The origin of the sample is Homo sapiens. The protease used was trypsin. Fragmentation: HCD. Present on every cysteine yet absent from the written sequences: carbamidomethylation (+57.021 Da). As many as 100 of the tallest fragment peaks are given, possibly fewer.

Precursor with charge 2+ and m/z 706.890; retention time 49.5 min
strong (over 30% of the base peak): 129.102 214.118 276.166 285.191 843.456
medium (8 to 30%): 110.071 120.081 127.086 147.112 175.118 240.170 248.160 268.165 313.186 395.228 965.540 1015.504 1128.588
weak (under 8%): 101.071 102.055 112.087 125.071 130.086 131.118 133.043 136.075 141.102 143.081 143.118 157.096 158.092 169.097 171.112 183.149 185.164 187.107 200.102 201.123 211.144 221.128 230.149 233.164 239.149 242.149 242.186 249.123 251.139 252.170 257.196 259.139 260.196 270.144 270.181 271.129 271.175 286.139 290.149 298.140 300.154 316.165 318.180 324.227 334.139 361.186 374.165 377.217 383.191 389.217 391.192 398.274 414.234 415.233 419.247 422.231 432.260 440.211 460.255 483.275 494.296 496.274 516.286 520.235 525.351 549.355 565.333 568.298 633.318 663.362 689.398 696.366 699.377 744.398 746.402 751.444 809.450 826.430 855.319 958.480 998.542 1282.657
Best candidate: [Carbamyl]-IKIGDPLLEDTR, probability 98%
Matched intensity: 53%
Cleavages seen: 11 of 11
From protein: 4-trimethylaminobutyraldehyde dehydrogenase (ALDH9A1, P49189)
Position in protein: 315-326
Precursor neutral mass: 1411.765 Da
Peaks accounted for:
y(7)	843.456
y(2)	276.166
b(2)	285.191
a(1)	129.102
y(9)	1015.504
y(10)	1128.588
b(2)-NH3	268.165
y(1)	175.118
int. KI	242.186
y(5)	633.318
int. PL	211.144
int. IGD	286.139
int. IG	171.112
y(3)	391.192
y(6)	746.402
y(4)	520.235
y(8)	958.480
y(1)-NH3	158.092
int. IG-CO	143.118
y(7)^2+	422.231
int. PL-CO	183.149
b(3)	398.274
y(7)-NH3	826.430
int. PLL	324.227
immonium E	102.055
int. IGDP	383.191
int. KIGD	414.234
immonium R-NH3	112.087
a(2)	257.196
int. PLLED	568.298
b(1)	157.096
y(3)-NH3	374.165
y(2)-NH3	259.139